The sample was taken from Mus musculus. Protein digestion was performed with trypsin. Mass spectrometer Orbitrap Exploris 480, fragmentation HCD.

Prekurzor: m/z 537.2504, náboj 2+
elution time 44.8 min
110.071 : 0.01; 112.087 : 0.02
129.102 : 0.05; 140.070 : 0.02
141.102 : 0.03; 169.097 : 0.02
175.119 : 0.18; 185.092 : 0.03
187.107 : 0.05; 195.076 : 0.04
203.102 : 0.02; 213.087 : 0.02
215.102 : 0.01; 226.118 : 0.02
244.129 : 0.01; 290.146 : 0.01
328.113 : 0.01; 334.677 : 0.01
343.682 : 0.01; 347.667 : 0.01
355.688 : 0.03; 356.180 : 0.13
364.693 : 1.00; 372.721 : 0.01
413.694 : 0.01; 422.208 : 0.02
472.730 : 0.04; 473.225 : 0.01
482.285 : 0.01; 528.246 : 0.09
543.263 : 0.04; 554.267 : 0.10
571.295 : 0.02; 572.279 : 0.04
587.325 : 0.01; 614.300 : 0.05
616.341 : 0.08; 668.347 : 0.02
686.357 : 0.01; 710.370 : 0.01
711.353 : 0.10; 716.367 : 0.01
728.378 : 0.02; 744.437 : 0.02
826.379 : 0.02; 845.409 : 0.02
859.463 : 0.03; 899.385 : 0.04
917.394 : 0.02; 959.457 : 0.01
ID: ETDPANRDR
Certainty: high
Runners-up: none
Mods: none
Chemical formula: C41H68N16O18
Explained intensity: 77%
Backbone bonds with an ion: 5 of 8
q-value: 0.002
Fragment assignments:
175.119 → y1
290.146 → y2
728.378 → y6
364.693 → y6++
422.208 → y7++
472.730 → y8++
899.385 → b8
543.263 → y4-NH3
614.300 → y5-NH3
710.370 → y6-H2O
711.353 → y6-NH3
355.688 → y6-H2O++
356.180 → y6-NH3++
826.379 → y7-NH3
413.694 → y7-NH3++
213.087 → b2-H2O
328.113 → b3-H2O
203.102 → a2
528.246 → parent-H2O++
141.102 → PA-CO internal
169.097 → PA internal
554.267 → PANRD internal
112.087 → immonium R-NH3